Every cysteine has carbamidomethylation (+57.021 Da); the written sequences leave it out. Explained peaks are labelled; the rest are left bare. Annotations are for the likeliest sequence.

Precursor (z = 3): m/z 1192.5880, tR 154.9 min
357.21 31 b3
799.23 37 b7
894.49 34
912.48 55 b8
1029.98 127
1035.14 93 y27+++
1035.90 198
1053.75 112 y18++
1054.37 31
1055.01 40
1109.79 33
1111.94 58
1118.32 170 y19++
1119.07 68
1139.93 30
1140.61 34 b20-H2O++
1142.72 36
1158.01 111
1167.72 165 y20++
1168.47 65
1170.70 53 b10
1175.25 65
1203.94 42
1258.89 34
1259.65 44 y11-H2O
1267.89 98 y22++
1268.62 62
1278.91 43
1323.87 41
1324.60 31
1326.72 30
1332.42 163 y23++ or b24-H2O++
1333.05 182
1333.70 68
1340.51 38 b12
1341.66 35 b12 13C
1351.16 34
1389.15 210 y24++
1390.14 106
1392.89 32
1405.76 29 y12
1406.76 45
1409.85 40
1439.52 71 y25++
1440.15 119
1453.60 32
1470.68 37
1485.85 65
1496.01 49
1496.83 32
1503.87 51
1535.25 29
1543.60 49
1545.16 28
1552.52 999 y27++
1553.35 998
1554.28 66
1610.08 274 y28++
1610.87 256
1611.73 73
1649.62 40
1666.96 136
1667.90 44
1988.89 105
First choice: NELDPETLEEAVEPVLFEDKPTGQFIINMEK picked at isotope +1, 0.45; else NELDPETLEEAVEPVLFEDKPTGQ[+0.9840]FIINMEK, 0.15
Measured neutral mass: 3574.742 Da (M+1 peak)

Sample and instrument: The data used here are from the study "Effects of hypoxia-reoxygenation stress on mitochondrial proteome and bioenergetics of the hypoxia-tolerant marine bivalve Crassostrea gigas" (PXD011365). Source organism: Magallana gigas. Recorded for this sample: material: gill mitochondria; extract: phosphoprotein-enriched mitochondrial proteins. Digest: trypsin. Fragment ions were generated by CID. Fragment masses are of low resolution, good to about 0.5 m/z.